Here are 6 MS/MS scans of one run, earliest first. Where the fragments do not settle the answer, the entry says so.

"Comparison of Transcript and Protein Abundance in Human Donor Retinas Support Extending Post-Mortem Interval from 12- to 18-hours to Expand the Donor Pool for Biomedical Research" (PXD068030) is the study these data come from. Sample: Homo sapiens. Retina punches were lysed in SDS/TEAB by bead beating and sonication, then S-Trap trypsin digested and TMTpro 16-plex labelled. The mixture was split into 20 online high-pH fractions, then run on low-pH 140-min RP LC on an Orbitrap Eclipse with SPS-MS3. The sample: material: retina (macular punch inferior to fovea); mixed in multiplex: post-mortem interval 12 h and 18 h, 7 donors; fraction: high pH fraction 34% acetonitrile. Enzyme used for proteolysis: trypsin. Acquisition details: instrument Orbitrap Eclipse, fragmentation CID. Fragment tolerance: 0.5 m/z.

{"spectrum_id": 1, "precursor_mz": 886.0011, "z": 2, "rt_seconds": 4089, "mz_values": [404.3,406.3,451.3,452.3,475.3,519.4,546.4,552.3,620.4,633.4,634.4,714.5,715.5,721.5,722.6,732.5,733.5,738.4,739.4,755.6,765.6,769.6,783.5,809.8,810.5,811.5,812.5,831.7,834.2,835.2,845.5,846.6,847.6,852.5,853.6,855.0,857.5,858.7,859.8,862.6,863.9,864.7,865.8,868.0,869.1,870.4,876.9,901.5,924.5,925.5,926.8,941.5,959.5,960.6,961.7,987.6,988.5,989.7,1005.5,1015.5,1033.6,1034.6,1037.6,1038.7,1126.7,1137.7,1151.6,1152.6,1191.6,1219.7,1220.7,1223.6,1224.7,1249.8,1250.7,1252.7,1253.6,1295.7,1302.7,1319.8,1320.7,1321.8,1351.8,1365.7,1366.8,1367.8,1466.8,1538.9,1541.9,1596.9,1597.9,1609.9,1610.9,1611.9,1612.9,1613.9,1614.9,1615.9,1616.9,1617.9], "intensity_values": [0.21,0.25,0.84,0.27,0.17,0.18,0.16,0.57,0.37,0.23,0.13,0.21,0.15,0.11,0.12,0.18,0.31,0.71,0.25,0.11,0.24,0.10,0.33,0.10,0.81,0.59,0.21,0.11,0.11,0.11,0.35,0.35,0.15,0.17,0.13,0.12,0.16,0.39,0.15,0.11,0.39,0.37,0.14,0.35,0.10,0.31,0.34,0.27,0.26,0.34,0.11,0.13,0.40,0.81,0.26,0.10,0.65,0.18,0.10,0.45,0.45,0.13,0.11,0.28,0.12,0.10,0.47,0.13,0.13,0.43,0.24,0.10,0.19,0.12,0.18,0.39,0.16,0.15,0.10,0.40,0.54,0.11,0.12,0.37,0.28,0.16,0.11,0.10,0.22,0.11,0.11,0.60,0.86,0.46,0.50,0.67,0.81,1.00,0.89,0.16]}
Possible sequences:
1. [TMTpro]-TLTYSYWTK[TMTpro] - 99%
Calculated mass: 1769.9849 Da; Mass error: +1.5 ppm; Explained intensity: 35%; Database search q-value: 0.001; Neutral mass: 1769.988 Da
Annotated peaks: y1 = 451.3, y3 = 738.4, y5 = 988.5, y2 = 552.3, b8 = 1320.7, y6 = 1151.6, b6 = 1033.6, b6-H2O = 1015.5, b7 = 1219.7, y7 = 1252.7, b3 = 620.4, y8 = 1365.7, precursor-H2O^2+ = 876.9, b4 = 783.5, b5 = 870.4, y8 M+1 = 1366.8, y4 = 901.5, y1 M+1 = 452.3, b1 = 406.3, y3 M+1 = 739.4, b7 M+1 = 1220.7, b2 = 519.4, y5 M+1 = 989.7, b5-H2O = 852.5, y7 M+1 = 1253.6, b6 M+1 = 1034.6, y6 M+1 = 1152.6, b8 M+1 = 1321.8, a6 = 1005.5, b8-H2O = 1302.7

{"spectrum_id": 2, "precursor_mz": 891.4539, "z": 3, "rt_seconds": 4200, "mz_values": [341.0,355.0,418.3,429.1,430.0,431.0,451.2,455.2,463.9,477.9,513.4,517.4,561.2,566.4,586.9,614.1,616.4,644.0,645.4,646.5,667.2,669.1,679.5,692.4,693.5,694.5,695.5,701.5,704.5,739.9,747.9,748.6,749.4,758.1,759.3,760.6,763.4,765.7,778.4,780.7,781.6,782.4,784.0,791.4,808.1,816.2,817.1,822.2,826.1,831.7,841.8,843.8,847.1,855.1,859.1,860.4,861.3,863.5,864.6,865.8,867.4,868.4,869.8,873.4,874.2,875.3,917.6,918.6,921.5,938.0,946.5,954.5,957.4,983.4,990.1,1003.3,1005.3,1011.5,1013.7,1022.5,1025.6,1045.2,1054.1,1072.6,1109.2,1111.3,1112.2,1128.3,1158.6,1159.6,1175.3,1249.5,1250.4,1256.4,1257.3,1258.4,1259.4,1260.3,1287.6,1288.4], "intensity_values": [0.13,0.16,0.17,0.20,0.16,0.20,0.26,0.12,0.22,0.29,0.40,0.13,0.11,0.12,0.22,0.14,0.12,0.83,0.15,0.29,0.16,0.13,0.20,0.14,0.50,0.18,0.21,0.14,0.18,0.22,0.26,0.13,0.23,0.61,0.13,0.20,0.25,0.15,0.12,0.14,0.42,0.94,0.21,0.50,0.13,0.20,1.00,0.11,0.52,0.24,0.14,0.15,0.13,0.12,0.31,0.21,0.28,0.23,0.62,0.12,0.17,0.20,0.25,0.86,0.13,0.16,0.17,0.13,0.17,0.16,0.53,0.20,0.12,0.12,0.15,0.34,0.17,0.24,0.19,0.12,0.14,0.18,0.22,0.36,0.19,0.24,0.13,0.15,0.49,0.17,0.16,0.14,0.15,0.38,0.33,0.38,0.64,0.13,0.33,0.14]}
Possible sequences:
1. [TMTpro]-ILNN[Deamidated]GHAFNVEFDDSQDK[TMTpro] - 70%
2. [TMTpro]-ILN[Deamidated]NGHAFNVEFDDSQDK[TMTpro] - 25%
Too few site-determining ions to place the modification firmly.
Neutral mass: 2671.340 Da
Annotated peaks for the first candidate: b9^2+ = 644.0, b11^2+ = 758.1, b14^2+ = 946.5, b10^2+ = 693.5, y7 = 1158.6, y4 = 781.6, b7^2+ or b2-H2O = 513.4, y8 = 1287.6, b6^2+ = 477.9, y1 = 451.2, y4-H2O = 763.4, b12^2+ = 831.7, y6 = 1011.5, b16^2+ = 1054.1, b8^2+ = 586.9, b6 = 954.5, b4 = 760.6, b1 = 418.3, y7 M+1 = 1159.6, b3 = 645.4, y17^2+ = 1128.3, b15^2+ = 990.1, b7 = 1025.6, y8 M+1 = 1288.4, y2 = 566.4

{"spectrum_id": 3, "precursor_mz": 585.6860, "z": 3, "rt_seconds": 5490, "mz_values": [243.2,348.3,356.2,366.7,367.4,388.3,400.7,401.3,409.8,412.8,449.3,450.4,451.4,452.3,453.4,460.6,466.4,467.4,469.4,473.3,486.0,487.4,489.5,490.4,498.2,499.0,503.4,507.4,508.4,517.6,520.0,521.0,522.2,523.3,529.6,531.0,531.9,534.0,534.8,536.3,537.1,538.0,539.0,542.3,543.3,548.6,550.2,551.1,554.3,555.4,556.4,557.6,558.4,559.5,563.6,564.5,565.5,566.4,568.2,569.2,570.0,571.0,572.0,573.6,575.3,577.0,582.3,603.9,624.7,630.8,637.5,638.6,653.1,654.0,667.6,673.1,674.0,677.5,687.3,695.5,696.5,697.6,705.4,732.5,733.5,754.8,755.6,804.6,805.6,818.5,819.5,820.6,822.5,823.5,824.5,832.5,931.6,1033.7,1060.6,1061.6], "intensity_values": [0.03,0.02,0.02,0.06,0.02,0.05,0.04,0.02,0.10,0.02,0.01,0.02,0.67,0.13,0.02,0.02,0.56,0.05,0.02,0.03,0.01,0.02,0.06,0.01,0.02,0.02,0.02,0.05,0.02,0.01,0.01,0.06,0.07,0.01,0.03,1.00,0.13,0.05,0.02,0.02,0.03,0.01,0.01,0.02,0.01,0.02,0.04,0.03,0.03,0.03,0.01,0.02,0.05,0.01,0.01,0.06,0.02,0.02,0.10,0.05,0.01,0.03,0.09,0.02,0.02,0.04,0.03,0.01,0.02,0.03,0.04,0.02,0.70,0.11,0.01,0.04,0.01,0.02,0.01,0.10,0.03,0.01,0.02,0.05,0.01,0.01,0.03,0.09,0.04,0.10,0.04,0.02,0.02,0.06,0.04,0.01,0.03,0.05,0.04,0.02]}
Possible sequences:
1. [TMTpro]-AMPTLIELMK[TMTpro] - 99%
Calculated mass: 1754.0331 Da; Mass error: +1.7 ppm; Explained intensity: 59%; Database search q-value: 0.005; Neutral mass: 1754.036 Da
Annotated peaks: b7^2+ = 531.0, b9^2+ = 653.1, y1 = 451.4, b6^2+ = 466.4, y1 M+1 = 452.3, b5 = 818.5, y3 = 695.5, b5^2+ = 409.8, b2 = 507.4, b5 M+1 = 819.5, b7 = 1060.6, y2 = 582.3, b6 = 931.6, y3 M+1 = 696.5, b2 M+1 = 508.4, b7 M+1 = 1061.6, y5^2+ = 469.4, b4 = 705.4

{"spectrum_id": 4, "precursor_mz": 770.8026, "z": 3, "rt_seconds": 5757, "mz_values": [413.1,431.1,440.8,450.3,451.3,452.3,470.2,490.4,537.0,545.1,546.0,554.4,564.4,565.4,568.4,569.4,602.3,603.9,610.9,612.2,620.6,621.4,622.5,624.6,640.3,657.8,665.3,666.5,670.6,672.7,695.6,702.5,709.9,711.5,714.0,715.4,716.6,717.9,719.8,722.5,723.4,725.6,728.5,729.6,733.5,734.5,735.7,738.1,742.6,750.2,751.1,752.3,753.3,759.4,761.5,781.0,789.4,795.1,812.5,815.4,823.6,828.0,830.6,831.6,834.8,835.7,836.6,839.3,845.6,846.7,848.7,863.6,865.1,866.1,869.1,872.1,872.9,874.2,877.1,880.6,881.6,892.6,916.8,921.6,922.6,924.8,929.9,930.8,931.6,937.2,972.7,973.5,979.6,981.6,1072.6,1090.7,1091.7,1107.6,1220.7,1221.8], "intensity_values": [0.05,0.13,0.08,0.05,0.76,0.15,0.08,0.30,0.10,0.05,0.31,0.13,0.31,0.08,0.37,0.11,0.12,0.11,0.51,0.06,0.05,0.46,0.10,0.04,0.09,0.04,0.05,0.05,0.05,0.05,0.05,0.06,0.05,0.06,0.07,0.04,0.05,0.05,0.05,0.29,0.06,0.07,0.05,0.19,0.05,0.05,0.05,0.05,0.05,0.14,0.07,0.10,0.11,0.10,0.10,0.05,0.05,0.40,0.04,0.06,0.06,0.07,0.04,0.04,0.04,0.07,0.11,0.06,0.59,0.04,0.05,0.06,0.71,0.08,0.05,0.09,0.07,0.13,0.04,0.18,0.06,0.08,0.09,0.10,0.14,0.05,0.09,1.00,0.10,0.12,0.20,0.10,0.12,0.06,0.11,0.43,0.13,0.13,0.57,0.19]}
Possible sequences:
1. [TMTpro]-LAYDIVQLPTGLTGIK[TMTpro] - 99%
Calculated mass: 2309.3856 Da; Mass error: +0.2 ppm; Explained intensity: 61%; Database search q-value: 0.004; Neutral mass: 2309.386 Da
Annotated peaks: b15^2+ = 930.8, y1 = 451.3, b14-H2O^2+ = 865.1, b13^2+ = 845.6, b8 = 1220.7, b8^2+ = 610.9, y3 = 621.4, y8 = 1090.7, b12^2+ = 795.1, y8^2+ = 546.0, y2 = 564.4, y4 = 722.5, b11-H2O^2+ = 729.6, b8 M+1 = 1221.8, b5 = 880.6, y1 M+1 = 452.3, b14^2+ = 874.2, y8 M+1 = 1091.7, b7 = 1107.6, b6 = 979.6, y8-H2O = 1072.6, b13-H2O^2+ = 836.6, b15-H2O^2+ = 921.6, y8-H2O^2+ = 537.0, y3 M+1 = 622.5, y6 = 892.6, y2 M+1 = 565.4, y5 = 835.7, y4 M+1 = 723.4, b5 M+1 = 881.6, y10^2+ = 666.5

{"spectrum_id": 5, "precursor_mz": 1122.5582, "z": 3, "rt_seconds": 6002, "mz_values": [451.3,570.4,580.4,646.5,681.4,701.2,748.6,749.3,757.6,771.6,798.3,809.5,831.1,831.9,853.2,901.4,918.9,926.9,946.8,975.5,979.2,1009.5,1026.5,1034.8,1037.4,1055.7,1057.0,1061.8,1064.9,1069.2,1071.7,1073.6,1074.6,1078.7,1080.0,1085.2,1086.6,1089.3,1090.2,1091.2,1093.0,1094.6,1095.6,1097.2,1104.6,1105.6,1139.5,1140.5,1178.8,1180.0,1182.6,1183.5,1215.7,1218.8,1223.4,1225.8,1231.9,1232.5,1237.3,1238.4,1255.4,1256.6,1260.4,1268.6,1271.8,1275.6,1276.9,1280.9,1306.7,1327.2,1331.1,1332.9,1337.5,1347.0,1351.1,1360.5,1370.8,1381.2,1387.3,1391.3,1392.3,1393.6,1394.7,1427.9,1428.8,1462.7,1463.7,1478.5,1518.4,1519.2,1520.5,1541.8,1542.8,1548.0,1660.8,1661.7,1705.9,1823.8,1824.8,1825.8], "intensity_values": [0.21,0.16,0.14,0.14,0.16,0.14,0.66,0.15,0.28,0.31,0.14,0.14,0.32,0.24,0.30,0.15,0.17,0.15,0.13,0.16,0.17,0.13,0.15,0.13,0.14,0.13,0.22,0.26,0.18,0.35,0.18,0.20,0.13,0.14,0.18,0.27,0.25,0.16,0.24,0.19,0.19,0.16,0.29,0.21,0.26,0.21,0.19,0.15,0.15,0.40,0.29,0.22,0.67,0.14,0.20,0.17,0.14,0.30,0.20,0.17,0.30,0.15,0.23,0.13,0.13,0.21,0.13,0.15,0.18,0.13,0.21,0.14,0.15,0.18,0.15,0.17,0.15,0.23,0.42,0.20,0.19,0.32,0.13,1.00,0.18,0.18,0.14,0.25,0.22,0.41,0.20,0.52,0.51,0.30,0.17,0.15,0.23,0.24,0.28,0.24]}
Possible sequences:
1. [TMTpro]-TEPYC[Carbamidomethyl]AIC[Carbamidomethyl]TLFYPYC[Carbamidomethyl]QALQTEK[TMTpro] picked at isotope +1 - 85%
Calculated mass: 3363.6475 Da; Explained intensity: 20%; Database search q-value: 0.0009; Neutral mass: 3364.653 Da (M+1 peak)
Annotated peaks: y10 = 1541.8, y10 M+1 = 1542.8, b20^2+ = 1393.6, b11^2+ = 831.1, y10^2+ = 771.6, y11^2+ = 853.2, b12 M+1 = 1824.8, y7-NH3 or y15-H2O^2+ = 1104.6, b12 = 1823.8, y1 = 451.3, b7 = 1139.5, b11 = 1660.8, y3 = 681.4, b6 = 1026.5, b11 M+1 = 1661.7, b7 M+1 = 1140.5, y2 = 580.4, y4 = 809.5

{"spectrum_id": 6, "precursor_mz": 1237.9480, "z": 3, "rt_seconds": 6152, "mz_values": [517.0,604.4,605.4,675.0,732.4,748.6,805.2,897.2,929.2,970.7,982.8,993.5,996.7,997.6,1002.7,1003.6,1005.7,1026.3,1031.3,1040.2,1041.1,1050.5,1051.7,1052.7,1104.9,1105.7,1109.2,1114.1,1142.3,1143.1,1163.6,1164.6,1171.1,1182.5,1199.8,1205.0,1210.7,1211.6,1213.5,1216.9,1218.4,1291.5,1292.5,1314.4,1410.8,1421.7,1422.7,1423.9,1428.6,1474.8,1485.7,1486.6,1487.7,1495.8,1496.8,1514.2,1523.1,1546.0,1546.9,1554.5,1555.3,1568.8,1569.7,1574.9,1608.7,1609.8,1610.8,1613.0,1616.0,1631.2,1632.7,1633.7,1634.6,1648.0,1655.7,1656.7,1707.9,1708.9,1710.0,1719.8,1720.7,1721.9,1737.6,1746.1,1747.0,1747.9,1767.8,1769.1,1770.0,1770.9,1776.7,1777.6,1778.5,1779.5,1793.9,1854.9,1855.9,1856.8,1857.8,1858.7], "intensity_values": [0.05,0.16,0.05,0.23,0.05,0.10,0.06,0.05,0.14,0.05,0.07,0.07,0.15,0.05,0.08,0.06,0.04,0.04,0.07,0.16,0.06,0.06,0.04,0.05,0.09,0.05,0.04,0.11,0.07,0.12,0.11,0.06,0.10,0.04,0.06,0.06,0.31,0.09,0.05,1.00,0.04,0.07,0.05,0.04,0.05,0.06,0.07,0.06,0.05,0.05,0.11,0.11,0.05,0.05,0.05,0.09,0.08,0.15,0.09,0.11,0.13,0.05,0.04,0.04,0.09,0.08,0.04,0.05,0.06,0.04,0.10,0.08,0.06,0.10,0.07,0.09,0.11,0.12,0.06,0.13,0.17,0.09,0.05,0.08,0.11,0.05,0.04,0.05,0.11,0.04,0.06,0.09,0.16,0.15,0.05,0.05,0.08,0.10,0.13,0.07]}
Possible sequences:
1. [TMTpro]-LADQC[Carbamidomethyl]TGLQGFLVFHSFGGGTGSGFTSLLM[Oxidation]ER picked at isotope +1 - 45%
2. [TMTpro]-LADQC[Carbamidomethyl]TGLQ[Deamidated]GFLVFHSFGGGTGSGFTSLLM[Oxidation]ER - 35%
The 1 Da shift has two readings: isotope or deamidation.
Neutral mass: 3710.822 Da (M+1 peak)
Annotated peaks for the first candidate: y23^2+ = 1210.7, b10^2+ = 675.0, b3 = 604.4, b16^2+ = 1040.2, b15^2+ = 996.7, y18^2+ = 929.2, y17 = 1719.8, b13 M+1 = 1708.9, y29^2+ = 1554.5, b8 = 1163.6, y15 = 1485.7, b17^2+ = 1114.1, b13 = 1707.9, y15 M+1 = 1486.6, y16 = 1632.7, b11^2+ = 748.6, b12 = 1608.7, b12 M+1 = 1609.8, y16 M+1 = 1633.7, b9 = 1291.5, b6 = 993.5, b7 = 1050.5, b8 M+1 = 1164.6, b11 = 1495.8, b14 = 1854.9, y11 = 1213.5, b3 M+1 = 605.4, b11 M+1 = 1496.8, b4 = 732.4, b9 M+1 = 1292.5, y14 = 1428.6, b7 M+1 = 1051.7